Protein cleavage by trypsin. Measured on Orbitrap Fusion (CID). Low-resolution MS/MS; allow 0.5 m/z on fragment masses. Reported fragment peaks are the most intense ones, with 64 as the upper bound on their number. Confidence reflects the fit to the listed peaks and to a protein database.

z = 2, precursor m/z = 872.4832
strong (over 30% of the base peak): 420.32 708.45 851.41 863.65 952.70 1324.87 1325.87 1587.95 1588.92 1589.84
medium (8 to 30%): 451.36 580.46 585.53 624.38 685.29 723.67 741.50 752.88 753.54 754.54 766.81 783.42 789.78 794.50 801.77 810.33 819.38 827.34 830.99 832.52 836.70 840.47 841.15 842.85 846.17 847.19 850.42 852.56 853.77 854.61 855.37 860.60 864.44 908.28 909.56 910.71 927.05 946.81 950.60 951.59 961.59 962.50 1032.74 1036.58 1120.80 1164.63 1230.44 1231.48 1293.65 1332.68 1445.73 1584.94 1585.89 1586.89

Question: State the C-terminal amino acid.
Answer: Lysine [K].

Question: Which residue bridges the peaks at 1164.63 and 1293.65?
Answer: For a gap of 129.02, the match is glutamate (E), with residue mass 129.04.

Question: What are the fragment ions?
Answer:
m/z 451.36: y_1 +K[TMTpro]
m/z 580.46: y_2 +E
m/z 708.45: y_4 +GA
m/z 836.70: y_5 +Q
m/z 950.60: y_6 +N
m/z 1120.80: y_8 +GL
m/z 1324.87: y_10 +GF
m/z 420.32: b_1 +[TMTpro]-D
m/z 624.38: b_3 +GF
m/z 794.50: b_5 +GL
m/z 1036.58: b_7 +NQ
m/z 1164.63: b_9 +GA
m/z 1293.65: b_10 +E
m/z 863.65: precursor-H2O++
m/z 951.59: y_6 isotope
m/z 1325.87: y_10 isotope

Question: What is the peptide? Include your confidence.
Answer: [TMTpro]-DGFGLNQGAEK[TMTpro] [99%]